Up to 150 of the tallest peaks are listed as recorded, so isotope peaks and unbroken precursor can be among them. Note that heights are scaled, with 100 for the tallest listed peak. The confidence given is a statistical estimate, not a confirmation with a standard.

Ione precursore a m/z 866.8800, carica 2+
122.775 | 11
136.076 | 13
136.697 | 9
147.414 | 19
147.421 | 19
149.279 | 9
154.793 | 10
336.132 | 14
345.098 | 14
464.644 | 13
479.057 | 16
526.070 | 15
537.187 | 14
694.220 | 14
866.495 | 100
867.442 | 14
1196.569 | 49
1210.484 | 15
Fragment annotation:
imm. Y 136.076
b3-CH4SO 336.132
b4 537.187
y9 1196.569
b9 1210.484
Call: M(+15.99)DHHPEWFNVYNK - 0.60; else none of these - 0.40
Measured neutral mass: 1731.745 Da

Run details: Species listed for the study: Spodoptera frugiperda and Trichoplusia ni. Conditions of this sample: strain: High Five; material: cells; extract: tryptic peptides, high pH reversed-phase prefractionated; method: MaxQuant Andromeda peak list, HCD FTMS. For digestion, trypsin was used. Multiply charged fragments may be listed at their singly charged m/z, since the data were charge-deconvoluted.